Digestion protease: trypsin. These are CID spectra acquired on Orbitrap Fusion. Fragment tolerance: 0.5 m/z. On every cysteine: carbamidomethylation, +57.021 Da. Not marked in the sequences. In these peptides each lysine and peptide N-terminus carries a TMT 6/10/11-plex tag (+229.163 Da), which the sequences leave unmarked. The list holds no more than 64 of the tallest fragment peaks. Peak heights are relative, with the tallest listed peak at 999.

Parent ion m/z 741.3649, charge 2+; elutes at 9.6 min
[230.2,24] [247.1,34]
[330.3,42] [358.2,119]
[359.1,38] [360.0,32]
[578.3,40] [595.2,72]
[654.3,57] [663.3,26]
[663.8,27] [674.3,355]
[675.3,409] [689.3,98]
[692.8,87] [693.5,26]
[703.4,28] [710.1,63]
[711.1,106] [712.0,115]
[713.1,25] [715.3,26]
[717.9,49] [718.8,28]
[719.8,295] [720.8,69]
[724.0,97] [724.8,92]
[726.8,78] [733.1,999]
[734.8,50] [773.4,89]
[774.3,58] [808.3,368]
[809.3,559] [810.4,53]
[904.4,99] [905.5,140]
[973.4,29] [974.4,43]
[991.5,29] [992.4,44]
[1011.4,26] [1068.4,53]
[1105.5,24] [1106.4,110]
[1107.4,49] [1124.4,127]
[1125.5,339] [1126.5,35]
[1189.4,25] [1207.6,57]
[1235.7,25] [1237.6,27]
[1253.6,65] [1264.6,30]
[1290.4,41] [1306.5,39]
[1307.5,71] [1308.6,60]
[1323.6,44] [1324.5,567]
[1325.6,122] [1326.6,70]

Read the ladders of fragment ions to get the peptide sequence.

With a charge of 2+, the precursor at m/z 741.3649 amounts to 1480.715 Da as a neutral molecule.

Reading the y ions from the C-terminus, with water plus a proton (19.018) as the start:
y ion 578.3: +559.3 = a gap, not read here
y ion 808.3: +230.0 = tentatively D + D, or E + T, or M + V, order unknown
y ion 1124.4: +316.1 = tentatively C(+57.02) + R, order unknown
Delta (MH+ - last y): 357.3 = Q with the terminal +229.16

b series read N-terminus first; origin at a proton (1.007):
b1 358.2: +357.2 = Q with the terminal +229.16
b ion 674.3: +316.1 = tentatively C(+57.02) + R, order unknown
b ion 773.4: +99.1 = V
b ion 904.4: +131.0 = M
b ion 991.5: +87.1 = S
b ion 1105.5: +114.0 = N
b ion 1307.5: +202.0 = tentatively A + M, or D + S, or T + T, order unknown
Final b -> MH+ less water: 156.2 = R

Sequence with mass gaps: Q[gap 316.1]VMSN[gap 202.0]R.

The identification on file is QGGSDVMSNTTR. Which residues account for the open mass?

GGSD accounts for the 316.1 gap (calc. 316.102).
TT accounts for the 202.0 gap (calc. 202.095).
Whole peptide: calculated 1480.714 Da, measured 1480.715.

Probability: 99%
Assignments:
| m/z | ion |
|---|---|
| 358.2 | b1 |
| 578.3 | y5 |
| 674.3 | b5 |
| 773.4 | b6 |
| 774.3 | b6 iso1 |
| 808.3 | y7 |
| 904.4 | b7 |
| 973.4 | b8-H2O |
| 974.4 | b8-NH3 |
| 991.5 | b8 |
| 992.4 | y9-H2O |
| 1105.5 | b9 |
| 1106.4 | y11-H2O |
| 1124.4 | y11 |
| 1189.4 | b10-NH3 |
| 1307.5 | b11 |
| 1308.6 | b11 iso1 |